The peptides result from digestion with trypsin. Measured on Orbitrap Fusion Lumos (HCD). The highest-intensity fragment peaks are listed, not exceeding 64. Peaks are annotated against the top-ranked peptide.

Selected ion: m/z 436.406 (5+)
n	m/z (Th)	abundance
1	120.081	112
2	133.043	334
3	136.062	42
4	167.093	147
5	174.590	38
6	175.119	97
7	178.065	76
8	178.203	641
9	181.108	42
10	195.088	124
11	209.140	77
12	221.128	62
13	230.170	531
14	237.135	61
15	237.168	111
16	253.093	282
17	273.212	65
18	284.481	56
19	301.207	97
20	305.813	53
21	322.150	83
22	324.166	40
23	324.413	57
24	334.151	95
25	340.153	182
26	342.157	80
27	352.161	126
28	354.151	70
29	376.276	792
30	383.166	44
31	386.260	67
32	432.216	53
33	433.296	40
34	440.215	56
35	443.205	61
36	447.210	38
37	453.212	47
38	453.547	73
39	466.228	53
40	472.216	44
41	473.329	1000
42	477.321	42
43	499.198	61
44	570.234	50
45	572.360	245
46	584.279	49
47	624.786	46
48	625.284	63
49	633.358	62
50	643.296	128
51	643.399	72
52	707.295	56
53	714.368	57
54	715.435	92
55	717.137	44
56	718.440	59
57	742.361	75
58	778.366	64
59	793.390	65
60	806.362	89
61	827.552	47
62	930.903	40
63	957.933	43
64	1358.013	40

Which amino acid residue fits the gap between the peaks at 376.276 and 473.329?
With a residue mass of 97.053, proline (P) matches the gap of 97.053.

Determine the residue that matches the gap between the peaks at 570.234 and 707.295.
The gap amounts to 137.061; the matching residue is histidine (H) at residue mass 137.059.

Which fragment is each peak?
y2: 473.329
y1: 376.276
whole tag: 230.170
imm C(cam): 133.043
b2: 253.093
GH-CO internal: 167.093
b6-CH4SO: 643.296
b3: 352.161
GH internal: 195.088
imm F: 120.081
y2^2: 237.168
b3-H2O: 334.151
b7: 806.362
FGH internal: 342.157
HV-CO internal: 209.140
b7-CH4SO: 742.361
b6^2: 354.151
y4: 793.390
a7: 778.366
b11^2 iso1: 625.284
y3: 633.358
HV internal: 237.135
b4: 499.198
HTFG internal: 443.205
b6: 707.295
b5: 570.234
b11^2: 624.786
b8^2: 472.216
a3: 324.166

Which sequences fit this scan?
HDVM[+15.9949]AHVHTFGHC[+57.0215]C[+57.0215]PK[+229.1629] (confidence 99%)

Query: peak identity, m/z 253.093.
At m/z 253.093 the ion is b2, which denotes the first 2 residues (HD), charge 1+.

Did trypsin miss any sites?
No.

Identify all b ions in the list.
b2, b3, b4, b5, b6, b7, b8 and b11.

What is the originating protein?
Adenylosuccinate lyase (Adsl, P54822), residues 86 to 101.